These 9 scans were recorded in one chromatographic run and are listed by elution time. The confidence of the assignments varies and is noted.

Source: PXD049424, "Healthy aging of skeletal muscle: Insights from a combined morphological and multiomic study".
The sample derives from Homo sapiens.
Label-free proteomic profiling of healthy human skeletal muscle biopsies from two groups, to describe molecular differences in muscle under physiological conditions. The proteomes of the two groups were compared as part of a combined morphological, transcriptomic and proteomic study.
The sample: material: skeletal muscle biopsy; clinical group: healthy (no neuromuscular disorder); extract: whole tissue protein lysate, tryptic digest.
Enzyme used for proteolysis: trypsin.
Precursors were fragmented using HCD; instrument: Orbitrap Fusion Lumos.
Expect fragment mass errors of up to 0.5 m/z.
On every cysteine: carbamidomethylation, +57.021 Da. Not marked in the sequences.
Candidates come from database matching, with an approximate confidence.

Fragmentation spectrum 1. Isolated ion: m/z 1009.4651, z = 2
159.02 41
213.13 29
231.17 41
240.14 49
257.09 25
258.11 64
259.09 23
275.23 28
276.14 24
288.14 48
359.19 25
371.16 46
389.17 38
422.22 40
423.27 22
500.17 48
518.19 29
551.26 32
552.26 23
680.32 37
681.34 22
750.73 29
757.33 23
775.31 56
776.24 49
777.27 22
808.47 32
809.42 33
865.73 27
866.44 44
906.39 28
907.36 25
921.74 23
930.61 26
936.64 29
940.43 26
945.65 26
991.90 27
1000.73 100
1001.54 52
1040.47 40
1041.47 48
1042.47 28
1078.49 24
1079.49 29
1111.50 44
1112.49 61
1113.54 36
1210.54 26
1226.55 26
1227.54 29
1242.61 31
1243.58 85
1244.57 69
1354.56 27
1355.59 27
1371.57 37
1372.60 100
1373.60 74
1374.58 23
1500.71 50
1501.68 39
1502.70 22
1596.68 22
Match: SAETEKEMATMKEEFQ(deam)K (prob. 30%)
Measured neutral mass: 2016.916 Da
Peak annotations: 276.14 y2, 552.26 y4, 681.34 y5, 809.42 y6, 940.43 y7, 1041.47 y8, 1112.49 y9, 1243.58 y10, 1372.60 y11, 1500.71 y12, 750.73 y12^2, 930.61 y15^2, 159.02 b2, 288.14 b3, 389.17 b4, 518.19 b5, 775.31 b7, 906.39 b8, 1078.49 b10, 936.64 b16^2, 258.11 y2-18, 1226.55 y10-17, 1354.56 y11-18, 1355.59 y11-17, 371.16 b4-18, 500.17 b5-18, 757.33 b7-18, 1000.73 precursor-18^2, 1042.47 y8 iso1, 1113.54 y9 iso1, 1244.57 y10 iso1, 1373.60 y11 iso1, 1501.68 y12 iso1

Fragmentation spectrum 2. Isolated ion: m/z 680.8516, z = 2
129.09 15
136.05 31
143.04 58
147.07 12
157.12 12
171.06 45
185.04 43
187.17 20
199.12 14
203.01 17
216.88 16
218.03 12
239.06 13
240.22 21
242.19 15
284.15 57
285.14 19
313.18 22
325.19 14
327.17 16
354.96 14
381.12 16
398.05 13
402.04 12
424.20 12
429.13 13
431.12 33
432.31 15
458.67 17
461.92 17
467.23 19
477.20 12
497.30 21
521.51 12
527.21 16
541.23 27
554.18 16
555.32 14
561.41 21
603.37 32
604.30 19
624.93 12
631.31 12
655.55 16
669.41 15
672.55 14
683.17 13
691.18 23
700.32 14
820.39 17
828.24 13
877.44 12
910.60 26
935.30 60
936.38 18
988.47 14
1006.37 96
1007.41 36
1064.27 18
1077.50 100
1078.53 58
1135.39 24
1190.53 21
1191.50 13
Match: GILAADESTGS(fo)IAK (prob. 55%); GILAADEST(fo)GSIAK (prob. 30%)
Measured neutral mass: 1359.689 Da
Peak annotations for the leading candidate: 147.07 y1, 604.30 y6, 691.18 y7, 820.39 y8, 935.30 y9, 1006.37 y10, 1077.50 y11, 1190.53 y12, 171.06 b2, 284.15 b3, 541.23 b6, 129.09 y1-18, 313.18 y3-18, 143.04 a2, 327.17 a4, 936.38 y9 iso1, 1007.41 y10 iso1, 1078.53 y11 iso1, 1191.50 y12 iso1

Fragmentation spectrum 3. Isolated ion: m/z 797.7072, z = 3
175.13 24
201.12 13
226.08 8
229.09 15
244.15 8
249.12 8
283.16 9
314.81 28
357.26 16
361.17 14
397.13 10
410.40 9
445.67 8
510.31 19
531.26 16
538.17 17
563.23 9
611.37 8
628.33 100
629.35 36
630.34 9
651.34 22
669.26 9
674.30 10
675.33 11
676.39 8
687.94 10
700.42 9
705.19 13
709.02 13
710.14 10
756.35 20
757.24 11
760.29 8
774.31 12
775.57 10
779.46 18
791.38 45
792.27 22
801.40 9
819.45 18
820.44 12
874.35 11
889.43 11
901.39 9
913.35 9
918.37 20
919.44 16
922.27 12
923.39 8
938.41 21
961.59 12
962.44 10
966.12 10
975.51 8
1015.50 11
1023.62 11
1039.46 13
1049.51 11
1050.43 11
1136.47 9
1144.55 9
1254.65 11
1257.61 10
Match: KDLYANNVM(ox)SGGTTMYPGIADR picked at isotope +1 (prob. 55%); KDLYANN(deam)VMSGGTTM(ox)YPGIADR (prob. 30%)
Measured neutral mass: 2390.100 Da (M+1 peak)
Peak annotations for the leading candidate: 175.13 y1, 361.17 y3, 531.26 y5, 628.33 y6, 314.81 y6^2, 791.38 y7, 1023.62 y9, 244.15 b2, 357.26 b3, 819.45 b7, 410.40 b7^2, 918.37 b8, 1015.50 b19^2, 774.31 y7-17, 226.08 b2-18, 801.40 b7-18, 901.39 b8-17, 675.33 b13-18^2, 629.35 y6 iso1, 792.27 y7 iso1, 820.44 b7 iso1

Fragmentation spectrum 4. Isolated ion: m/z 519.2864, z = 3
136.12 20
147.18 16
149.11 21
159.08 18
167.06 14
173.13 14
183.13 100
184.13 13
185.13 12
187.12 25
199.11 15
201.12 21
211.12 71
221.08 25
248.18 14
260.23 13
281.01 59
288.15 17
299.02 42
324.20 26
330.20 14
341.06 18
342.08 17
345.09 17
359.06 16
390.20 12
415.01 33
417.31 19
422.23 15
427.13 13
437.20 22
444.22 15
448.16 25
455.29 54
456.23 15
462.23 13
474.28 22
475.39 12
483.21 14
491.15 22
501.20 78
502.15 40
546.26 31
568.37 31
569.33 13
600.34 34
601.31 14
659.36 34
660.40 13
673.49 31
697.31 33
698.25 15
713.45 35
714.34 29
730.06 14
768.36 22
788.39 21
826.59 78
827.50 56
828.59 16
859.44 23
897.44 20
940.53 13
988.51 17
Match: RANLLQ(deam)AEIEELR (prob. 98%)
PTMs: deamidation on Q6 | Molecular formula: C66H114N20O23 | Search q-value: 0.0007 | Measured neutral mass: 1554.837 Da
Peak annotations: 288.15 y2, 417.31 y3, 546.26 y4, 659.36 y5, 330.20 y5^2, 788.39 y6, 859.44 y7, 988.51 y8, 455.29 b4, 568.37 b5, 697.31 b6, 768.36 b7, 897.44 b8, 211.12 b2-17, 324.20 b3-18, 456.23 b4 iso1, 569.33 b5 iso1, 660.40 y5 iso1, 698.25 b6 iso1

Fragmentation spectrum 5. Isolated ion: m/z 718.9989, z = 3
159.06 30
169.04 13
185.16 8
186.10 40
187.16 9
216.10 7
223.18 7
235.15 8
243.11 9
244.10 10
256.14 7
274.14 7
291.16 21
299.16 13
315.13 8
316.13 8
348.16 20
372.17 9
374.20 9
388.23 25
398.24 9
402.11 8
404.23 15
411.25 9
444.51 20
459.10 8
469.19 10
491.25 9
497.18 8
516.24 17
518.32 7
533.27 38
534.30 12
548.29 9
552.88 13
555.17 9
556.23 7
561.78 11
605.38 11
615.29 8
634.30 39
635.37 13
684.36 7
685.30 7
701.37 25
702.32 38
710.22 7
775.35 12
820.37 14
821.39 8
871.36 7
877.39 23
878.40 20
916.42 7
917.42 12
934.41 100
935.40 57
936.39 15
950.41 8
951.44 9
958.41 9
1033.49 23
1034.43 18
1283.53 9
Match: GQIEEAGWSYVGGWTGQGGSK picked at isotope +1 (prob. 90%)
PTMs: none | Molecular formula: C95H136N26O32 | Measured neutral mass: 2153.975 Da (M+1 peak)
Peak annotations: 291.16 y3, 348.16 y4, 533.27 y6, 634.30 y7, 820.37 y8, 877.39 y9, 934.41 y10, 1033.49 y11, 1283.53 y13, 186.10 b2, 299.16 b3, 871.36 b8, 958.41 b9, 216.10 y2-18, 274.14 y3-17, 516.24 y6-17, 916.42 y10-18, 917.42 y10-17, 169.04 b2-17, 159.06 imm W, 534.30 y6 iso1, 635.37 y7 iso1, 821.39 y8 iso1, 935.40 y10 iso1, 1034.43 y11 iso1

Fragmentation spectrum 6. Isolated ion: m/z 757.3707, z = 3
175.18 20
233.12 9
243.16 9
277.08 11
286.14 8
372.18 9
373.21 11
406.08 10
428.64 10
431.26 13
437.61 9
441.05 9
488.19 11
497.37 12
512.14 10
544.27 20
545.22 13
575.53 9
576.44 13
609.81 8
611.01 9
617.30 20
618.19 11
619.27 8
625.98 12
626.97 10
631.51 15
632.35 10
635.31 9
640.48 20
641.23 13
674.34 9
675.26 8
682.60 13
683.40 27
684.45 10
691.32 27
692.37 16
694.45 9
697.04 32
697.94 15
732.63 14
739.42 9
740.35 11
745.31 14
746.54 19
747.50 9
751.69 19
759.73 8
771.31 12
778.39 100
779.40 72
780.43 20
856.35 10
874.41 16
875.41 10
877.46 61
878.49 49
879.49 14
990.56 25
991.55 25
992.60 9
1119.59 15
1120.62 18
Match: SERDEKEFEELVSFIQQR picked at isotope +1 (prob. 35%); SERDEKEFEELVSFIQ(deam)QR (prob. 20%); SERDEKEFEELVSFIQQ(deam)R (prob. 15%)
Measured neutral mass: 2269.090 Da (M+1 peak)
Peak annotations for the leading candidate: 175.18 y1, 431.26 y3, 544.27 y4, 691.32 y5, 778.39 y6, 877.46 y7, 990.56 y8, 1119.59 y9, 488.19 b4, 617.30 b5, 745.31 b6, 874.41 b7, 640.48 b10^2, 697.04 b11^2, 746.54 b12^2, 286.14 y2-17, 674.34 y5-17, 856.35 b7-18, 373.21 b3 or b6^2, 692.37 y5 iso1, 875.41 b7 iso1

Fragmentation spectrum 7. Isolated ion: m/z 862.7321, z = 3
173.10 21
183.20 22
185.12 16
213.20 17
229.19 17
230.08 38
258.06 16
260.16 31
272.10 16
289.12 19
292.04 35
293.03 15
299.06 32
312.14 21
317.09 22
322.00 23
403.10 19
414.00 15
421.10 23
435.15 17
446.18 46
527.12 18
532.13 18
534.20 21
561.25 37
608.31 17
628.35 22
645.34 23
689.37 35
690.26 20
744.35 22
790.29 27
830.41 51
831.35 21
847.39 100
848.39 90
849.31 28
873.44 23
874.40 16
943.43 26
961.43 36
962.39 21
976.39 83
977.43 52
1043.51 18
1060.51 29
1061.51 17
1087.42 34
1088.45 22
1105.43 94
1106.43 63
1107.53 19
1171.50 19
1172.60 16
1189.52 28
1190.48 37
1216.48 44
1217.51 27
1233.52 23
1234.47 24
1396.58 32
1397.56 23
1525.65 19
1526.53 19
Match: DGGSPITGYLVEYQEEGTQDWIK picked at isotope +1 (prob. 45%); DGGSPITGYLVEYQ(deam)EEGTQDWIK (prob. 35%)
Measured neutral mass: 2585.174 Da (M+1 peak)
Peak annotations for the leading candidate: 260.16 y2, 446.18 y3, 561.25 y4, 689.37 y5, 790.29 y6, 847.39 y7, 976.39 y8, 1105.43 y9, 1233.52 y10, 1396.58 y11, 1525.65 y12, 173.10 b2, 230.08 b3, 317.09 b4, 414.00 b5, 527.12 b6, 628.35 b7, 961.43 b10, 1060.51 b11, 1189.52 b12, 1087.42 y9-18, 1216.48 y10-17, 299.06 b4-18, 943.43 b10-18, 1171.50 b12-18, 830.41 y7-17 or b9-18, 690.26 y5 iso1, 962.39 b10 iso1, 977.43 y8 iso1, 1061.51 b11 iso1, 1106.43 y9 iso1, 1172.60 b12-18 iso1, 1217.51 y10-17 iso1, 1397.56 y11 iso1, 1526.53 y12 iso1

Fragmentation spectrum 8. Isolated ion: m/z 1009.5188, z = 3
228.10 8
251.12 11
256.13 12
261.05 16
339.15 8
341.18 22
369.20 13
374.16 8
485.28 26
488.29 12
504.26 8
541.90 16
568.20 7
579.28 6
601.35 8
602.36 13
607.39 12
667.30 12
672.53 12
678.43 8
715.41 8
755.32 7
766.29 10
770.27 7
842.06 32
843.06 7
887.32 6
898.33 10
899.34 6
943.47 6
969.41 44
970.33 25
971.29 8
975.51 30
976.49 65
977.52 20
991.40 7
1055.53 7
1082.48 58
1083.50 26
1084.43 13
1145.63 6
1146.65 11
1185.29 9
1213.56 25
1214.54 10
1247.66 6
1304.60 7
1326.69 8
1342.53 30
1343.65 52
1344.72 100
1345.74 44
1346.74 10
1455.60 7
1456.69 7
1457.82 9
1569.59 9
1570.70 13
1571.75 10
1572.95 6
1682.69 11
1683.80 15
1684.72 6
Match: HLEGMSDQAIMELNLPTGIPIVYELN(deam)K (prob. 40%)
Measured neutral mass: 3025.535 Da
Peak annotations: 504.26 y4, 667.30 y5, 766.29 y6, 976.49 y8, 1146.65 y10, 1247.66 y11, 1344.72 y12, 1457.82 y13, 251.12 b2, 568.20 b5, 770.27 b7, 898.33 b8, 485.28 b9^2, 1082.48 b10, 541.90 b10^2, 1213.56 b11, 607.39 b11^2, 1342.53 b12, 1455.60 b13, 1569.59 b14, 1682.69 b15, 842.06 b15^2, 969.41 b9 or b18^2, 899.34 b8 iso1, 977.52 y8 iso1, 1083.50 b10 iso1, 1214.54 b11 iso1, 1345.74 y12 iso1, 1456.69 b13 iso1

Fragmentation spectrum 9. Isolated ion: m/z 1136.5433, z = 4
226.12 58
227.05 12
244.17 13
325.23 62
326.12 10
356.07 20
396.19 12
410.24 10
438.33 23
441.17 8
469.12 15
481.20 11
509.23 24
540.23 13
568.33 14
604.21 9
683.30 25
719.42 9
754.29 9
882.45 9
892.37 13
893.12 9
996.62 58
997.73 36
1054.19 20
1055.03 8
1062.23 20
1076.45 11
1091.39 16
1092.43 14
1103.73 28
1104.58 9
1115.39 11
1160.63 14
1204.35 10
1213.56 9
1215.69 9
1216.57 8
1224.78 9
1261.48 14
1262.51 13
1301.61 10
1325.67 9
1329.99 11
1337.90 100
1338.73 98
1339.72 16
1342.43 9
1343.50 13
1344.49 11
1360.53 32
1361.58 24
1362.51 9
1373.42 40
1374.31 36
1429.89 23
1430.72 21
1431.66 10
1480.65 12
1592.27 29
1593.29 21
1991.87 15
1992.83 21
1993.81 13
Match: EAM(ox)QQADDWLGVPQVIAPEEIVDPNVDEHSVMTYLSQFPK picked at isotope +1 (prob. 55%); EAM(ox)QQADDWLGVPQVIAPEEIVDPN(deam)VDEHSVMTYLSQFPK (prob. 10%); EAM(ox)QQADDWLGVPQ(deam)VIAPEEIVDPNVDEHSVMTYLSQFPK (prob. 10%)
Measured neutral mass: 4542.144 Da (M+1 peak)
Peak annotations for the leading candidate: 244.17 y2, 719.42 y6, 882.45 y7, 1213.56 y10, 1991.87 y17, 996.62 y17^2, 1054.19 y18^2, 1224.78 y21^2, 1337.90 y23^2, 892.37 y23^3, 1373.42 y24^2, 1429.89 y25^2, 1592.27 y28^2, 604.21 b5, 1091.39 b9, 1204.35 b10, 1261.48 b11, 1360.53 b12, 226.12 y2-18, 1215.69 y21-18^2, 1342.43 b12-18, 1343.50 b12-17, 1103.73 y19^2 or b20-18^2, 1092.43 b9 iso1, 1262.51 b11 iso1, 1344.49 b12-17 iso1, 1361.58 b12 iso1, 1992.83 y17 iso1